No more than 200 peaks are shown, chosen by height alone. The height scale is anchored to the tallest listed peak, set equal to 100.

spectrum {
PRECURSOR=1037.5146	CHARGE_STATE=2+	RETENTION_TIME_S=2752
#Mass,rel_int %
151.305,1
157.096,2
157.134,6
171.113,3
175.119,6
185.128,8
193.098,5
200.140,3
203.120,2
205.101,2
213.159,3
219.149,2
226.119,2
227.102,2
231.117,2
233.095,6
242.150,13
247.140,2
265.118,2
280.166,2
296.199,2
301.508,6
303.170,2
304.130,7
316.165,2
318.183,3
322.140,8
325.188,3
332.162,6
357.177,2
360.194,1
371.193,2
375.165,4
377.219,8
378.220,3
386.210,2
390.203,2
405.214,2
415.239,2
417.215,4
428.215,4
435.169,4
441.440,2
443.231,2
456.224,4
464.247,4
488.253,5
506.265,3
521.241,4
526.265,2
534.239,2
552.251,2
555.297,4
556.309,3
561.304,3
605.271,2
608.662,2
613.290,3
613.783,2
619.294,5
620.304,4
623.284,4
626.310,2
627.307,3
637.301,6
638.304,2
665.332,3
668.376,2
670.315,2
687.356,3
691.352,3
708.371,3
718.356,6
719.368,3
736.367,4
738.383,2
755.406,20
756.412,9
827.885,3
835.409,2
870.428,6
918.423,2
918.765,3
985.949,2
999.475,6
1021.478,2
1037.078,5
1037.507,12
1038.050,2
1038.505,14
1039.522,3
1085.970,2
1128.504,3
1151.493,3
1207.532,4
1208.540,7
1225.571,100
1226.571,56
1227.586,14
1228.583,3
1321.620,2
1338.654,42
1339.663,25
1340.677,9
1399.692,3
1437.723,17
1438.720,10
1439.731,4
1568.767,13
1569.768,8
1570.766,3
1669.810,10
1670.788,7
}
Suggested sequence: ALGYTMVLPEEDKYSTTR
Confidence in the match: 0.99
Modifications: none
Calculated monoisotopic mass: 2073.0089 Da
Precursor error: +2.8 ppm
Share of listed intensity explained: 72%
Bond coverage: 13 of 17
Order not fixed by the main ion series: A1-L2, P9-E10, S15-T17
Peaks accounted for:
157.134: a2
171.113: int. LG
175.119: y1
185.128: b2
203.120: int. MV-CO
205.101: int. TM-CO
213.159: int. VL
227.102: int. PE
231.117: int. MV
233.095: int. TM
242.150: b3
265.118: int. YT
304.130: int. GYT-H2O
322.140: int. GYT
332.162: int. TMV
377.219: a4
378.220: a4 isotope
405.214: b4
464.247: y4
488.253: b5-H2O
506.265: b5
613.290: y10++
619.294: b6-H2O
627.307: y5
637.301: b6
638.304: b6 isotope
708.371: a7
718.356: b7-H2O
736.367: b7
738.383: y6-NH3
755.406: y6
756.412: y6 isotope
835.409: y14++
870.428: y7
999.475: y8
1037.507: prec++
1208.540: y10-NH3
1225.571: y10
1226.571: y10 isotope
1321.620: y11-NH3
1338.654: y11
1339.663: y11 isotope
1340.677: y11 2nd isotope
1437.723: y12
1438.720: y12 isotope
1439.731: y12 2nd isotope
1568.767: y13
1569.768: y13 isotope
1570.766: y13 2nd isotope
1669.810: y14

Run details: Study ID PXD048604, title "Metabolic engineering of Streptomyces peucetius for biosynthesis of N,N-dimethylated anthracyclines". The origin of the sample is Streptomyces peucetius subsp. caesius. Peptides were generated by digestion with trypsin. Instrument: Q Exactive HF; fragmentation: HCD.